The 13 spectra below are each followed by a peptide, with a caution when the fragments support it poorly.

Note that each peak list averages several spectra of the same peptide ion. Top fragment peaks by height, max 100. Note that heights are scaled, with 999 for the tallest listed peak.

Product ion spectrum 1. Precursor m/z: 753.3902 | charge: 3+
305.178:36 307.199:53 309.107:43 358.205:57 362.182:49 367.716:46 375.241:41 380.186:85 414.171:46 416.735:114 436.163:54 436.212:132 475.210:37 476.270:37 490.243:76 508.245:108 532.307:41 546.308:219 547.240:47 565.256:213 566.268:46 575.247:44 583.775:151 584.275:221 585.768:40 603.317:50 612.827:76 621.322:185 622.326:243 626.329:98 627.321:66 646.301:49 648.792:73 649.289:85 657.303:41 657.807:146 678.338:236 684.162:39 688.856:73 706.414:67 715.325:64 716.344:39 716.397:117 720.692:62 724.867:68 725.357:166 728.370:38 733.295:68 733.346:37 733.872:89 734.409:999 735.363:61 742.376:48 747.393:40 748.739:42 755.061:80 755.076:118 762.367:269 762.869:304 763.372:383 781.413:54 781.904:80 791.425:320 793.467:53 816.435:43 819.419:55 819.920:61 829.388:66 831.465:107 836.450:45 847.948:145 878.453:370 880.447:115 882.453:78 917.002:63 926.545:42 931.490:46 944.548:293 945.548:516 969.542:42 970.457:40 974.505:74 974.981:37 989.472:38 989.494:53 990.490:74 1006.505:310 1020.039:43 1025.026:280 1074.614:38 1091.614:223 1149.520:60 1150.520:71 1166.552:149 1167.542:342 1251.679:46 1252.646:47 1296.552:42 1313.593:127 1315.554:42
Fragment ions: 305.178 [y3+] | 358.205 [internal PLF] | 362.182 [b3-H2O+] | 367.716 [b6++] | 380.186 [b3+] | 436.212 [y4+] | 490.243 [b4-H2O+] | 508.245 [b4+] | 546.308 [b9++] | 547.240 [y5-H2O+] | 565.256 [y5+] | 566.268 [y5+ 13C] | 575.247 [y10-H2O++] | 584.275 [y10++] | 603.317 [b5-H2O+] | 621.322 [b5+] | 626.329 [b10++] | 648.792 [y11-H2O++] | 649.289 [y11-NH3++] | 657.807 [y11++] | 678.338 [y6+] | 706.414 [a6+] | 716.397 [b6-H2O+] | 725.357 [b12-H2O++] | 734.409 [b6+] | 747.393 [p-H2O+++] | 762.869 [y13++] | 763.372 [y13++ 13C] | 781.904 [b13-H2O++] | 791.425 [y7+] | 819.419 [y14++] | 819.920 [y14++ 13C] | 831.465 [b7+] | 878.453 [y8+] | 926.545 [b8-H2O+] | 931.490 [y16-NH3++] | 944.548 [b8+] | 989.494 [y9-H2O+] | 990.490 [y9-NH3+] | 1074.614 [b9-NH3+] | 1091.614 [b9+] | 1149.520 [y10-H2O+] | 1150.520 [y10-NH3+] | 1167.542 [y10+] | 1251.679 [b10+] | 1296.552 [y11-H2O+]
Best match: EHLQLLPLFC[Carbamidomethyl]Q[Deamidated]SLLEMGTK (99%)
PTMs: carbamidomethylation on C10 and deamidation on Q11
Calculated monoisotopic mass: 2257.1487 Da
Matched intensity: 58%

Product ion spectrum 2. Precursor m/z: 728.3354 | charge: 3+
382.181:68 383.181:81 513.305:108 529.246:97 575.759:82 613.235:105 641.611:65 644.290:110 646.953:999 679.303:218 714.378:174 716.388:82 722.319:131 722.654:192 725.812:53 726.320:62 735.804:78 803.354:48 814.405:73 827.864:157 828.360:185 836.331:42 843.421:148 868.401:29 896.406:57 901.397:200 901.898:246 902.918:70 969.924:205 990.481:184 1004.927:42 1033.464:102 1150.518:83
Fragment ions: 382.181 [b3+] | 513.305 [y4+] | 529.246 [b4+] | 575.759 [y9++] | 644.290 [y10++] | 646.953 [y15+++] | 679.303 [y16+++] | 714.378 [y6+] | 722.319 [p-H2O+++] | 722.654 [p-NH3+++] | 725.812 [y11++] | 726.320 [y11++ 13C] | 827.864 [y13++] | 828.360 [y13++ 13C] | 843.421 [y7+] | 868.401 [a7+] | 896.406 [b7+] | 901.397 [y14++] | 901.898 [y14++ 13C] | 969.924 [y15++] | 990.481 [y8+] | 1004.927 [b16++] | 1033.464 [b8+] | 1150.518 [y9+]
Best match: FPHFGFYHC[Carbamidomethyl]FENSPQLR (99%)
PTMs: carbamidomethylation on C9
Calculated monoisotopic mass: 2181.9843 Da
Matched intensity: 86%

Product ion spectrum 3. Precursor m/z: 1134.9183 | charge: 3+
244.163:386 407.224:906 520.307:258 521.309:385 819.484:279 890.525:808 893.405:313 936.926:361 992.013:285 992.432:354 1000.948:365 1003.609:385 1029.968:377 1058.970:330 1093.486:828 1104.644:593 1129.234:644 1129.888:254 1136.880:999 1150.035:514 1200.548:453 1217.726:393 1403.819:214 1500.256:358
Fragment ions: 244.163 [y2+] | 407.224 [y3+] | 520.307 [y4+] | 819.484 [y7+] | 890.525 [y8+] | 893.405 [b16++] | 936.926 [b17++] | 992.432 [b18-NH3++] | 1000.948 [b18++] | 1003.609 [y9+] | 1093.486 [b21++] | 1104.644 [y10+] | 1129.234 [p-NH3+++] | 1150.035 [b22++] | 1200.548 [b23++] | 1217.726 [y11+]
Best match: EVADGIHPENIFVC[Carbamidomethyl]GFSQGGALTLASVLLYPK (90%)
PTMs: carbamidomethylation on C14
Calculated monoisotopic mass: 3401.7330 Da
Matched intensity: 71%

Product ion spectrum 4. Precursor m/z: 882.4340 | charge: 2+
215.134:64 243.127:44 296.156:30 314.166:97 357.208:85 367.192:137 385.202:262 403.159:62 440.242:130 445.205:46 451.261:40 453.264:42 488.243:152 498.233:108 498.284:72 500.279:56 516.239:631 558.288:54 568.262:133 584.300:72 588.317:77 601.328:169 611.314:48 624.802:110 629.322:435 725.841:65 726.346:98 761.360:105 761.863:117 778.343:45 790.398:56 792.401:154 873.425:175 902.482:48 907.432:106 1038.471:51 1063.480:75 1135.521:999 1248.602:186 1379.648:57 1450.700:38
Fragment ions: 215.134 [a2+] | 243.127 [b2+] | 296.156 [b3-H2O+] | 314.166 [b3+] | 357.208 [a4+] | 367.192 [b4-H2O+] | 385.202 [b4+] | 445.205 [y7-H2O++] | 451.261 [y3+] | 488.243 [a5+] | 498.233 [b5-H2O+] | 516.239 [b5+] | 568.262 [y9++] | 588.317 [y4+] | 601.328 [a6+] | 611.314 [b6-H2O+] | 624.802 [y10++] | 629.322 [b6+] | 725.841 [y12++] | 726.346 [y12++ 13C] | 761.360 [y13++] | 761.863 [y13++ 13C] | 792.401 [y6+] | 873.425 [p-H2O++] | 907.432 [y7+] | 1038.471 [y8+] | 1135.521 [y9+] | 1248.602 [y10+] | 1379.648 [y11+] | 1450.700 [y12+]
Best match: EIAAMLPMDGFHLYR (99%)
PTMs: none
Calculated monoisotopic mass: 1762.8535 Da
Matched intensity: 87%

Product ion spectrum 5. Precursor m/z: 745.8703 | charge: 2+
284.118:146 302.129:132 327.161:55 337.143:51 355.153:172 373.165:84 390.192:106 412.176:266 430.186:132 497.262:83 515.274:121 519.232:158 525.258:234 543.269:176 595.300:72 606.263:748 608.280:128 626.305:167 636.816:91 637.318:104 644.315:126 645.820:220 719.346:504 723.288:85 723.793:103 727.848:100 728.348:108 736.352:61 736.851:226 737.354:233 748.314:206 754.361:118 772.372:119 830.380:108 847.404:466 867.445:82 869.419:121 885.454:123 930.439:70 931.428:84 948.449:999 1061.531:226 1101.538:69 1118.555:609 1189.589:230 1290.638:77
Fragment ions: 284.118 [b3-H2O+] | 302.129 [b3+] | 355.153 [b4-H2O+] | 373.165 [b4+] | 390.192 [y3+] | 412.176 [b5-H2O+] | 430.186 [b5+] | 515.274 [a6+] | 519.232 [y4+] | 525.258 [b6-H2O+] | 543.269 [b6+] | 595.300 [y11++] | 606.263 [y5+] | 626.305 [b7-H2O+] | 636.816 [y12-H2O++] | 637.318 [y12-H2O++ 13C] | 644.315 [b7+] | 645.820 [y12++] | 719.346 [y6+] | 736.851 [p-H2O++] | 737.354 [p-H2O++ 13C] | 754.361 [b8-H2O+] | 772.372 [b8+] | 830.380 [y7-NH3+] | 847.404 [y7+] | 867.445 [b9-H2O+] | 885.454 [b9+] | 930.439 [y8-H2O+] | 931.428 [y8-NH3+] | 948.449 [y8+] | 1061.531 [y9+] | 1118.555 [y10+] | 1189.589 [y11+] | 1290.638 [y12+]
Best match: EATAGLTQISENEK (99%)
PTMs: none
Calculated monoisotopic mass: 1489.7260 Da
Matched intensity: 87%

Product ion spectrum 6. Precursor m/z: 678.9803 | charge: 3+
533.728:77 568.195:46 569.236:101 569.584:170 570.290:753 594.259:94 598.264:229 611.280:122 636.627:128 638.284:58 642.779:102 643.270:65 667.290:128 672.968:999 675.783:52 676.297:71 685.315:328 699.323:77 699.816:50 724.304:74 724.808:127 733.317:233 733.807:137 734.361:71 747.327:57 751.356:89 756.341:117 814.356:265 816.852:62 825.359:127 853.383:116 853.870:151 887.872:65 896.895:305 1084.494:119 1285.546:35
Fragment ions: 533.728 [y9++] | 569.236 [y10++] | 570.290 [y5+] | 598.264 [y16+++] | 611.280 [b11++] | 638.284 [b6+] | 642.779 [y11++] | 643.270 [y11++ 13C] | 667.290 [y6-H2O+] | 672.968 [p-H2O+++] | 675.783 [b12++] | 685.315 [y6+] | 699.323 [y12++] | 699.816 [y12++ 13C] | 724.304 [b13-H2O++] | 724.808 [b13-NH3++] | 733.317 [b13++] | 733.807 [b13++ 13C] | 734.361 [b7-NH3+] | 747.327 [y13-H2O++] | 751.356 [b7+] | 756.341 [y13++] | 814.356 [y7+] | 816.852 [b15-NH3++] | 825.359 [b15++] | 853.383 [y15++] | 853.870 [y15++ 13C] | 887.872 [y16-H2O++] | 896.895 [y16++] | 1084.494 [b10+]
Best match: ELSGHNIFADHEDPSPNR (99%)
PTMs: none
Calculated monoisotopic mass: 2033.9191 Da
Matched intensity: 91%

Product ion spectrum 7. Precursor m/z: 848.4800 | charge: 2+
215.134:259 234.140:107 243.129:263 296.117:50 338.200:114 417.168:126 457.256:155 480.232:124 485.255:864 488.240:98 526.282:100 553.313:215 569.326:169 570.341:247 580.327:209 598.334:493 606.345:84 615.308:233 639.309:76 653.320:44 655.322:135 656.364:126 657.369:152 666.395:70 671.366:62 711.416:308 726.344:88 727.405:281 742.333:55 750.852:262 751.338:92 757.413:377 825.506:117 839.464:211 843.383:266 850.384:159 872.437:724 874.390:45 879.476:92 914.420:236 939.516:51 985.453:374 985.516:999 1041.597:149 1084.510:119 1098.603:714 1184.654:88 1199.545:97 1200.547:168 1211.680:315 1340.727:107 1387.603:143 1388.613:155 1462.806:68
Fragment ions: 215.134 [a2+] | 234.140 [y2+] | 243.129 [b2+] | 338.200 [b3-H2O+] | 457.256 [a4+] | 485.255 [b4+] | 569.326 [y5+] | 570.341 [a5+] | 580.327 [b5-H2O+] | 598.334 [b5+] | 606.345 [y11++] | 656.364 [y6+] | 711.416 [b6+] | 727.405 [y13++] | 757.413 [y7+] | 839.464 [p-H2O++] | 872.437 [y8+] | 939.516 [b8+] | 985.516 [y9+] | 1098.603 [y10+] | 1211.680 [y11+] | 1340.727 [y12+] | 1462.806 [b13+]
Best match: ELLELLLDTSHVVSK (99%)
PTMs: none
Calculated monoisotopic mass: 1694.9455 Da
Matched intensity: 63%

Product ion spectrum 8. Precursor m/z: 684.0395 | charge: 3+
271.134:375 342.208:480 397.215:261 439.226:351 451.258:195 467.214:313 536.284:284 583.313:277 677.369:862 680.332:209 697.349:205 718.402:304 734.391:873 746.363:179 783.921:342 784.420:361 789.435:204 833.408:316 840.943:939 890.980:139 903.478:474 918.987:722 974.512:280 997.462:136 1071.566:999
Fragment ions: 271.134 [b4+] | 342.208 [y4-H2O+] | 397.215 [internal NPGK] | 451.258 [internal PGKPA] | 467.214 [b6-NH3+] | 536.284 [y13++] | 583.313 [b7+] | 677.369 [y16++] | 680.332 [b8-NH3+] | 697.349 [b8+] | 718.402 [y8+] | 734.391 [y17++] | 783.921 [y18++] | 784.420 [y18++ 13C] | 789.435 [y9+] | 833.408 [b10-H2O+] | 840.943 [y19++] | 903.478 [y11+] | 918.987 [y21++] | 974.512 [y12+] | 1071.566 [y13+]
Best match: GGVGVNVNPGKPAGGAGTTVGVGK (90%)
PTMs: none
Calculated monoisotopic mass: 2049.0967 Da
Matched intensity: 92%

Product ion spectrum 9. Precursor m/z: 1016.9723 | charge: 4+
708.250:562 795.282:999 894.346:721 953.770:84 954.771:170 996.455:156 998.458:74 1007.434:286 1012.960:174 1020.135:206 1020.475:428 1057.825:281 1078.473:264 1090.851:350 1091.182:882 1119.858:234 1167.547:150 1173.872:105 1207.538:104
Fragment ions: 708.250 [y5+] | 795.282 [y6+] | 894.346 [y7+] | 953.770 [b25+++] | 996.455 [b26+++] | 1007.434 [y8+] | 1020.135 [b27+++] | 1020.475 [b27+++ 13C] | 1057.825 [b28+++] | 1078.473 [y9+] | 1090.851 [b29+++] | 1091.182 [b29+++ 13C] | 1119.858 [b30+++]
Best match: ELPIPEHMDIYHLSHEIEASDMSALQAIVSC[Carbamidomethyl]DEER (60%); else anything else (40%)

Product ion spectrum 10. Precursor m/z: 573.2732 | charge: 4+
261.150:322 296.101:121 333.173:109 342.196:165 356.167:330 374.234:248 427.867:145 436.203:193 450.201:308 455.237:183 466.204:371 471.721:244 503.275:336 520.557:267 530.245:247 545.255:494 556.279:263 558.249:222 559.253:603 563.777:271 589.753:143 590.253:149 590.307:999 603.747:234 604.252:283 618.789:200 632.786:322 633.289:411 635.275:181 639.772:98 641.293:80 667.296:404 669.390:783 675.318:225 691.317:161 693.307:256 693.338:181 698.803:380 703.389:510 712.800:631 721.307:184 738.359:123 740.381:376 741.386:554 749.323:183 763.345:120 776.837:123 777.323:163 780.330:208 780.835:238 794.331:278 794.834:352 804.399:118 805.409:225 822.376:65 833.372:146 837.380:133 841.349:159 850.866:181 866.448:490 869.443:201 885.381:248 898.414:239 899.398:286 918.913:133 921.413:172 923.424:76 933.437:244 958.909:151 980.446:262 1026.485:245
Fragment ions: 261.150 [y2+] | 356.167 [b3+] | 374.234 [y3+] | 455.237 [b4+] | 503.275 [y4+] | 556.279 [b5+] | 559.253 [b10++] | 590.307 [y5+] | 632.786 [b11++] | 633.289 [b11++ 13C] | 691.317 [y17+++] | 693.338 [b6+] | 703.389 [y6+] | 712.800 [b12++] | 794.331 [b13++] | 794.834 [b13++ 13C] | 822.376 [b7+] | 850.866 [b14++] | 866.448 [y7+] | 885.381 [b15-H2O++] | 923.424 [b8+] | 958.909 [b16++] | 980.446 [b9+] | 1026.485 [y8+]
Best match: FAHVTHETGHFC[Carbamidomethyl]YISEINK (99%)
PTMs: carbamidomethylation on C12
Calculated monoisotopic mass: 2289.0637 Da
Matched intensity: 42%
Protein's organism: Zea mays

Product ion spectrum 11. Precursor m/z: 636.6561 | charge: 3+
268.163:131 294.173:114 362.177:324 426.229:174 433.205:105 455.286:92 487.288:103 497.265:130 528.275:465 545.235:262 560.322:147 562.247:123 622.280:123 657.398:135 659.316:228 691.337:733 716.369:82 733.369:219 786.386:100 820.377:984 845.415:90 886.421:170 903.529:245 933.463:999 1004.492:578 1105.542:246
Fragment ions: 528.275 [y4+] | 545.235 [internal YSFF] | 659.316 [y12-NH3++] | 691.337 [y5+] | 820.377 [y6+] | 886.421 [b10-H2O+] | 933.463 [y7+] | 1004.492 [y8+] | 1105.542 [y9+]
Best match: GANFAITGATALEYSFFK (90%)
PTMs: none
Calculated monoisotopic mass: 1906.9465 Da
Matched intensity: 66%

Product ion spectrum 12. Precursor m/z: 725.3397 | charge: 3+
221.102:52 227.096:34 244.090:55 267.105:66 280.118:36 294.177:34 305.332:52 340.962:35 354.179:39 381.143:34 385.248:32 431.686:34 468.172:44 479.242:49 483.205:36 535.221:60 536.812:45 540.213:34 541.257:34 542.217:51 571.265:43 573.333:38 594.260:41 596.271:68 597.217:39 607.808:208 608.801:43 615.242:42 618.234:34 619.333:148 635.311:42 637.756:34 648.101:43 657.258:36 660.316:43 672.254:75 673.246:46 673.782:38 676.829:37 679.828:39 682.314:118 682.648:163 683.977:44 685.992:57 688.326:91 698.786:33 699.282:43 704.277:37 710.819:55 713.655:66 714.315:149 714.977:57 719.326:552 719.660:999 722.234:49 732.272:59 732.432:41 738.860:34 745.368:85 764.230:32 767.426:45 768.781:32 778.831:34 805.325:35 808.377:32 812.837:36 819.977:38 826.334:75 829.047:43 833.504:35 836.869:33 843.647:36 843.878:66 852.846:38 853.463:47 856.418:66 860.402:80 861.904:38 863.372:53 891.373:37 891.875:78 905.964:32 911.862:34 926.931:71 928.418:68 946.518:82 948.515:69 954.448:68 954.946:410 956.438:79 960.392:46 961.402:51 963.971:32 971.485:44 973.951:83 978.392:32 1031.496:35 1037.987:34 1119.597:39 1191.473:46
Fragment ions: 267.105 [b2+] | 294.177 [y2+] | 540.213 [b9-H2O++] | 607.808 [y10++] | 618.234 [b5+] | 619.333 [y5+] | 672.254 [b11++] | 682.314 [y17+++] | 682.648 [y17+++ 13C] | 704.277 [a6+] | 719.326 [p-H2O+++] | 719.660 [p-NH3+++] | 732.272 [b6+] | 732.432 [y6+] | 860.402 [y14++] | 891.373 [b15++] | 891.875 [b15++ 13C] | 946.518 [y8+] | 954.448 [y16++] | 960.392 [b8+] | 961.402 [b8+ 13C]
Best match: EHGMYNIDHMDVLPEVFK (99%)
PTMs: none
Calculated monoisotopic mass: 2172.9972 Da
Matched intensity: 42%

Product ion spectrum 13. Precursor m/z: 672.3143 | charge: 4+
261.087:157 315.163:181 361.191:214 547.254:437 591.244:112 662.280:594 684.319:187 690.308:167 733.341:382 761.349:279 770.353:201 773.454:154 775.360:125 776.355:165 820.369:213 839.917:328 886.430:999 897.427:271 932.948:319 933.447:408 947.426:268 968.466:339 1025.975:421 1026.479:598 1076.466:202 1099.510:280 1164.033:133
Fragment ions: 261.087 [internal ME] | 361.191 [y2+] | 547.254 [y4+] | 662.280 [y5+] | 684.319 [y17+++] | 733.341 [y18+++] | 761.349 [y6+] | 776.355 [y19+++] | 839.917 [y13++] | 897.427 [y14++] | 932.948 [y15++] | 933.447 [y15++ 13C] | 947.426 [y7+] | 968.466 [y16++] | 1025.975 [y17++] | 1026.479 [y17++ 13C] | 1076.466 [y8+] | 1099.510 [y18++] | 1164.033 [y19++]
Best match: EVMEFDAADVRPHLEWVDGEWR (99%)
PTMs: none
Calculated monoisotopic mass: 2685.2282 Da
Matched intensity: 74%

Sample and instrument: The sample comes from Zea mays. Fragmentation technique: CID.